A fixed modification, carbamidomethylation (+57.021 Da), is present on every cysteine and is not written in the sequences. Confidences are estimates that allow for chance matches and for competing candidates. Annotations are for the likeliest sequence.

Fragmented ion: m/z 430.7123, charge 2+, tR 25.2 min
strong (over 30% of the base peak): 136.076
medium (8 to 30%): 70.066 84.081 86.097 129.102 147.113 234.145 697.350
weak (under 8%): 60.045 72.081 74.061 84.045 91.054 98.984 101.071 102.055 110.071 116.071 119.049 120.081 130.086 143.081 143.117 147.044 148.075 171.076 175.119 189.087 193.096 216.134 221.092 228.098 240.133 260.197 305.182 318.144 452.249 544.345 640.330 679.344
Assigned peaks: 147.113 (y1); 234.145 (y2); 305.182 (y3); 452.249 (y4); 640.330 (y6); 697.350 (y7); 221.092 (b2); 129.102 (y1-H2O); 130.086 (y1-NH3); 216.134 (y2-H2O); 679.344 (y7-H2O); 193.096 (a2); 171.076 (int(ST-H2O)); 189.087 (int(ST)); 60.045 (S immonium); 74.061 (T immonium); 84.081 (K-NH3 immonium); 120.081 (F immonium); 136.076 (Y immonium)
Interpretation: YGSTFASK - confident
Modified residues: none
Theoretical neutral mass: 859.4076 Da
Mass error: +2.9 ppm
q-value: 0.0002
Protein match: AASS (MEDL_1587, A0A8S3PRE3)
Protein positions: 299-306
Protein's organism: Mytilus edulis
Precursor neutral mass: 859.410 Da
Residues the ladder does not order: S3-T4

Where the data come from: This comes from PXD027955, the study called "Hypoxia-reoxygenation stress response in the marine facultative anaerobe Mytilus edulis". Sample species: Mytilus edulis. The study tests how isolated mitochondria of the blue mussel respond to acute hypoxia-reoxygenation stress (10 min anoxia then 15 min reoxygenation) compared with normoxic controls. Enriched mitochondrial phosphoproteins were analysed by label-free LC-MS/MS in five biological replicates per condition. Digestion was done with trypsin. The peptides were measured on Q Exactive.